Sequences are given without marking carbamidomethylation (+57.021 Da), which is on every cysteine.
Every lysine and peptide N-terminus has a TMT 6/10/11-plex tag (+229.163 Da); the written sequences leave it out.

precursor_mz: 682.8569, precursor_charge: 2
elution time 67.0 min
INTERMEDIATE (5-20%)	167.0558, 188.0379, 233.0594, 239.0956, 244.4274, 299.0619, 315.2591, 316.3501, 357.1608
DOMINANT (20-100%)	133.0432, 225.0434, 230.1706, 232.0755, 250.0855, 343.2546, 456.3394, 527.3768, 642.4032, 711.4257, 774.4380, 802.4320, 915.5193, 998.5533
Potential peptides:
1) LLADCITVCA: 99%
Modifications: only the fixed ones | Calculated mass: 1363.7042 Da | Precursor mass error: -3.7 ppm | Share of listed intensity explained: 81% | Backbone bonds with an ion: 7 of 9 | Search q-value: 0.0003 | Precursor neutral mass: 1363.699 Da | Order taken from the database: T7-V8, C9-A10
Explained peaks:
133.0432 → immonium C(cam)
230.1706 → whole tag
232.0755 → y2-H2O
250.0855 → y2
315.2591 → a1
343.2546 → b1
456.3394 → b2
527.3768 → b3
642.4032 → b4
774.4380 → a5
802.4320 → b5
915.5193 → b6
998.5533 → b7-H2O

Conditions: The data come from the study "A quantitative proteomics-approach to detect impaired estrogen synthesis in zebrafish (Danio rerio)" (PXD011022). Sample from Danio rerio. The proteins had been digested by trypsin. Measurements were performed with Q Exactive as the instrument.